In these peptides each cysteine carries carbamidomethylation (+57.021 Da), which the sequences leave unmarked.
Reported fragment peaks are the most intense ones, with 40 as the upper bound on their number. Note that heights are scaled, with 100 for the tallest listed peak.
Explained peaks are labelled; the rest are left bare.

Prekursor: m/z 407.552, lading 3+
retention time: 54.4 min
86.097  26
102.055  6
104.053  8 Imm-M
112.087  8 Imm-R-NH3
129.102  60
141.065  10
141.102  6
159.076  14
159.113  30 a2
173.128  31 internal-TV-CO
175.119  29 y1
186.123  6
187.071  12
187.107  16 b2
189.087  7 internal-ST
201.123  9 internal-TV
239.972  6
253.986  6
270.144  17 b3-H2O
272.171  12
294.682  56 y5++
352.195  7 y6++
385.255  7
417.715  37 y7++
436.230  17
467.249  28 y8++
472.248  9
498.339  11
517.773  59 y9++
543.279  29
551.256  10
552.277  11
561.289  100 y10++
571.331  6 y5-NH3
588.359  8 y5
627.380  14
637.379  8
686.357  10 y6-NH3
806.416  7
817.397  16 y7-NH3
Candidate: VSTVMDTVGRR - 99%
Calculated monoisotopic mass: 1219.6343 Da; Backbone bonds with an ion: 7 of 10; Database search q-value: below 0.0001; Precursor neutral mass: 1219.634 Da; Order not shown by the fragments: T7-R10

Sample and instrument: The study's record names Homo sapiens and Mus musculus. Peptides were generated by digestion with trypsin. MS instrument: Q Exactive.